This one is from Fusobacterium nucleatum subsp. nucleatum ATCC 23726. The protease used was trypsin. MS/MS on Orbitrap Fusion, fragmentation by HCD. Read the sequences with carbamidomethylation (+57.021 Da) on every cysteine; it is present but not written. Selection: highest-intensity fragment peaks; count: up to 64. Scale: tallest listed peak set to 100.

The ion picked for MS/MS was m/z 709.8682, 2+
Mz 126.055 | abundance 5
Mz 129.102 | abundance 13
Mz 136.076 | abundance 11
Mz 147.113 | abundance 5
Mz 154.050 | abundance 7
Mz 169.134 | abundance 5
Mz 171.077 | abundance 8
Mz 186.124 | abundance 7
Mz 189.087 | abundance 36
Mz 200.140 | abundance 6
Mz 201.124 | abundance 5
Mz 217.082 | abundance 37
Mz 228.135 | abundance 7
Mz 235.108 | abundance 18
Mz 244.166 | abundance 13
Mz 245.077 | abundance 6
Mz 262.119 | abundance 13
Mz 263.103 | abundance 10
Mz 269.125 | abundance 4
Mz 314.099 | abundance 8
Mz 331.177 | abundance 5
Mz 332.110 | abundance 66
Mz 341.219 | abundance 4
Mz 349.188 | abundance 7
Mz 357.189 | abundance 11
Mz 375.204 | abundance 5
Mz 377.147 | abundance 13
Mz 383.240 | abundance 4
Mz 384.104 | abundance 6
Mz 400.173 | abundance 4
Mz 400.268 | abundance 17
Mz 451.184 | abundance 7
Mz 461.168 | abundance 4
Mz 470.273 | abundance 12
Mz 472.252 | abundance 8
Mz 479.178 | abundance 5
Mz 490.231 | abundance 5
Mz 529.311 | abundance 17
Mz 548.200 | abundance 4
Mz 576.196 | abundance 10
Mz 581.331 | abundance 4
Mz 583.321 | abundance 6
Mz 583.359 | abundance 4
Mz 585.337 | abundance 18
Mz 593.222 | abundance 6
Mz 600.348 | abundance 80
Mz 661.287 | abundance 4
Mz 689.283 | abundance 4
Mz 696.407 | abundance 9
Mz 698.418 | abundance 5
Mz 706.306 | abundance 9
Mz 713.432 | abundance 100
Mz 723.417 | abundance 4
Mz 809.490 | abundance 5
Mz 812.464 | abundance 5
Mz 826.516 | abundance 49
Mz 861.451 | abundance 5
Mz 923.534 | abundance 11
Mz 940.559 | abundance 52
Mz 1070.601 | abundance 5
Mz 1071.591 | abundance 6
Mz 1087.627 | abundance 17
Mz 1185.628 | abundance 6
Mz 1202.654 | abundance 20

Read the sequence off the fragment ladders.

The neutral mass is 1417.722 Da for the 2+ precursor at m/z 709.8682.

Series: y; read from: C-terminus; start: water plus a proton (19.018):
y1 147.113: +128.095 = K
y2 244.166: +97.053 = P
y3 400.268: +156.102 = R
y4 529.311: +129.043 = E
y5 600.348: +71.037 = A
y6 713.432: +113.084 = L/I
y7 826.516: +113.084 = L/I
y8 940.559: +114.043 = N
y9 1087.627: +147.068 = F
y10 1202.654: +115.027 = D
Subtracting the last y ion from MH+: 216.08 = a gap that may be D + T, or E + S (this step gives no order)

From the N-terminus, the b series, with one proton (1.007) as its origin:
b2 217.082: +216.075 = a gap that may be D + T, or E + S (this step gives no order)
b3 332.110: +115.028 = D
b4 479.178: +147.068 = F
b5 593.222: +114.044 = N
b6 706.306: +113.084 = L/I

Putting the steps together: [216.075 Da]DFNLLAERPK. This is not a full sequence. Mass does not tell L from I, so L stands for either.

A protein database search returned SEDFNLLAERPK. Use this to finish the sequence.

Gap 216.075 -> SE (216.075)
The peptide's calculated mass is 1417.720 Da.

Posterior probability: 0.99
Annotation:
713.432 y6
600.348 y5
332.110 b3
940.559 y8
826.516 y7
217.082 b2
189.087 a2
1202.654 y10
235.108 DF-CO internal
1087.627 y9
529.311 y4
400.268 y3
377.147 DFN internal
129.102 y1-H2O
262.119 FN internal
244.166 y2
470.273 LAER internal
923.534 y8-NH3
357.189 AER internal
263.103 DF internal
576.196 b5-NH3
706.306 b6
696.407 y6-NH3
314.099 b3-H2O
451.184 a4
228.135 NL internal
1185.628 y10-NH3
245.077 ED internal
593.222 b5
583.321 y5-NH3
200.140 NL-CO internal
375.204 FNL internal
490.231 DFNL internal
1070.601 y9-NH3
479.178 b4
147.113 y1
809.490 y7-NH3
461.168 b4-H2O
689.283 b6-NH3
341.219 NLL internal
383.240 y3-NH3